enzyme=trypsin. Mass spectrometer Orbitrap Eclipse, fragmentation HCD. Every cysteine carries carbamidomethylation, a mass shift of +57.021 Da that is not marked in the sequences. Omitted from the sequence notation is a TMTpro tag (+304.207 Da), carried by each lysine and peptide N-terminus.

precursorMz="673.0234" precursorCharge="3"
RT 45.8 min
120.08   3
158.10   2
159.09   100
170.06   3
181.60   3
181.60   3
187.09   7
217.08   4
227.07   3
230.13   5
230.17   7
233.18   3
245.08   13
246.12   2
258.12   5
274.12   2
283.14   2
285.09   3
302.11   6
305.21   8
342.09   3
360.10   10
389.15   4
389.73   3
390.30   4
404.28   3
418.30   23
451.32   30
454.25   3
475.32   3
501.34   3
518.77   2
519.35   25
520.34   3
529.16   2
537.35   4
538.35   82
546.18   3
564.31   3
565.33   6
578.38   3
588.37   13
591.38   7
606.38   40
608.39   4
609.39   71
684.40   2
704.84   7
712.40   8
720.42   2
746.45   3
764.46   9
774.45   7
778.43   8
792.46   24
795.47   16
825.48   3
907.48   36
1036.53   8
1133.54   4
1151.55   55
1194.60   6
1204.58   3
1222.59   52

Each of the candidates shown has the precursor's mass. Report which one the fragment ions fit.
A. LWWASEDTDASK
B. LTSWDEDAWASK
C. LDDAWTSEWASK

B (LTSWDEDAWASK). A count of matched b and y ions gives 4 for A, 12 for B and 6 for C.

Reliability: 0.99
Annotated peaks:
ion	m/z
y1	451.32
y2	538.35
y3	609.39
y4	795.47
b1	418.30
b2	519.35
b3	606.38
b4	792.46
b5	907.48
b6	1036.53
b7	1151.55
b8	1222.59
y2-18	520.34
y3-18	591.38
y4-17^2+	389.73
b2-18	501.34
b3-18	588.37
b4-18	774.45
b7-18	1133.54
b8-18	1204.58
a1	390.30
a3	578.38
a4	764.46
a8	1194.60
DE-28 internal	217.08
DE-18 internal	227.07
AW-28 internal	230.13
DE internal	245.08
SW-28 internal	246.12
AW internal	258.12
SW internal	274.12
WD internal	302.11
DED-18 internal	342.09
DED internal	360.10
SWD internal	389.15
WDED internal	546.18
imm W	159.09
tag ion	305.21